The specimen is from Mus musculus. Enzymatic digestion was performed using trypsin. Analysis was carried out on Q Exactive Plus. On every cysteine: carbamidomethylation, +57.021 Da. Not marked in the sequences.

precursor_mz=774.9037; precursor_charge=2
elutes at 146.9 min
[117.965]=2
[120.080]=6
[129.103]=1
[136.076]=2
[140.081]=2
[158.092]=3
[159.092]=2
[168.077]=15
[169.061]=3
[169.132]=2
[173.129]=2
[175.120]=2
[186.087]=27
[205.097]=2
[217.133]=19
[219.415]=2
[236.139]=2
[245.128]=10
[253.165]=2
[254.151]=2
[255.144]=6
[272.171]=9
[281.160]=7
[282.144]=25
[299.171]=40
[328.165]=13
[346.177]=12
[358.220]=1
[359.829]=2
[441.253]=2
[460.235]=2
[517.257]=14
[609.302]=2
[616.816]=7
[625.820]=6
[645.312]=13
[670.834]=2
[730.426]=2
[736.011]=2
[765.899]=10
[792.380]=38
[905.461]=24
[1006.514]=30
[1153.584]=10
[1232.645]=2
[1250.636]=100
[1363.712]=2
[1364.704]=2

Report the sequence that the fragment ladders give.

Precursor record: m/z 774.9037 | charge 2+ | neutral mass 1547.793 Da.

The y ions, taken from the C-terminus, build up from water plus a proton (19.018):
y1 175.120: +156.102 = R
y2 272.171: +97.051 = P
y4 460.235: +188.064 = a gap, perhaps G + M, or S + T
y5 517.257: +57.022 = G
y6 645.312: +128.055 = Q
y7 792.380: +147.068 = F
y8 905.461: +113.081 = L/I
y9 1006.514: +101.053 = T
y10 1153.584: +147.070 = F
y11 1250.636: +97.052 = P
y12 1363.712: +113.076 = L/I
Difference between MH+ and the last y ion: 185.09 = a gap, perhaps A + N, or G + Q

The b-ion series, read from the N-terminus, with a start of 1.007 (one proton):
b2 186.087: +185.080 = a gap, perhaps A + N, or G + Q
b3 299.171: +113.084 = L/I

Sequence with mass gaps: [gap 185.080]LPFTLFQG[gap 188.064]PR. L stands for leucine or isoleucine, which have the same mass.

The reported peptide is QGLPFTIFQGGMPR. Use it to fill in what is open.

185.080 = QG (calculated 185.080)
188.064 = GM (calculated 188.062)
Whole peptide: calculated 1547.792 Da, measured 1547.793.

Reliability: secure, 99%
Assignments:
- imm. F, 120.080
- a2, 158.092
- b2-H2O, 168.077
- b2-NH3, 169.061
- y1, 175.120
- b2, 186.087
- int PF-CO, 217.133
- int PF, 245.128
- y2-NH3, 255.144
- y2, 272.171
- b3-H2O, 281.160
- b3-NH3, 282.144
- b3, 299.171
- int PFT-H2O, 328.165
- int PFT, 346.177
- y4, 460.235
- y5, 517.257
- y11-H2O^2, 616.816
- y11^2, 625.820
- y6, 645.312
- p-H2O^2, 765.899
- y7, 792.380
- y8, 905.461
- y9, 1006.514
- y10, 1153.584
- y11, 1250.636
- y12, 1363.712
- y12 M+1, 1364.704